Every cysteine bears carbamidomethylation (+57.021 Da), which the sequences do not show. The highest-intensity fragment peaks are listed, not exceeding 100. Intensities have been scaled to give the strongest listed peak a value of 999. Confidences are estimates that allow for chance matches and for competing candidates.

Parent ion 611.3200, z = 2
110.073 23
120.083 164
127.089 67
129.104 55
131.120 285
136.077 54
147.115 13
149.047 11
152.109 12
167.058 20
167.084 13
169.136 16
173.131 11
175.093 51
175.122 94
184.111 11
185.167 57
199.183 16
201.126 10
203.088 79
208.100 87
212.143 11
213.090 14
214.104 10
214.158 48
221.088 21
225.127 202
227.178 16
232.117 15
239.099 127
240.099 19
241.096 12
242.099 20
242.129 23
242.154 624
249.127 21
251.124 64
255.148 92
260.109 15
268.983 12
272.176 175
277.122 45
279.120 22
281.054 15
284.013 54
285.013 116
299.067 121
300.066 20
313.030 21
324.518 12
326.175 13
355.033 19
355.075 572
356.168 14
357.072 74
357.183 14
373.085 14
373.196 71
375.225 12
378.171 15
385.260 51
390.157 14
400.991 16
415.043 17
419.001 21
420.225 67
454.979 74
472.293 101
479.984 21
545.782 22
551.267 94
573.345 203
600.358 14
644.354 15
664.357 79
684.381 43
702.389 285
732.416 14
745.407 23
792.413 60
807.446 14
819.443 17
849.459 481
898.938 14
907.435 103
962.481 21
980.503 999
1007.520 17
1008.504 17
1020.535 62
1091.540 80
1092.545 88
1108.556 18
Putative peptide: LQMFETSLPR
ID confidence: strong, 90%
Modified residues: none
Molecular formula: C54H88N14O16S
Calculated mass: 1220.6223 Da
Precursor mass error: +2.5 ppm
Share of listed intensity explained: 57%
From protein: Ral GTPase-activating protein subunit alpha-2 (RALGAPA2, Q2PPJ7)
Taxon: Homo sapiens
Residues whose order the peaks leave open: none
Peak annotations: F immonium at 120.083, int(SL-CO) at 173.131, y1 at 175.122, int(SL) at 201.126, a2 at 214.158, b2-NH3 at 225.127, int(QM-CO) at 232.117, b2 at 242.154, int(FE-CO) at 249.127, int(MF-CO) at 251.124, y2-NH3 at 255.148, int(QM) at 260.109, y2 at 272.176, int(FE) at 277.122, int(MF) at 279.120, b3-NH3 at 356.168, b3 at 373.196, int(FET) at 378.171, y3 at 385.260, y4 at 472.293, y9-H2O++ at 545.782, y5 at 573.345, y6-H2O at 684.381, y6 at 702.389, y7 at 849.459, y8 at 980.503, y9-NH3 at 1091.540, y9-NH3 isotope at 1092.545, y9 at 1108.556

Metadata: The sample was obtained from Homo sapiens. Peptides were produced with trypsin as the protease. Fragmentation type: HCD.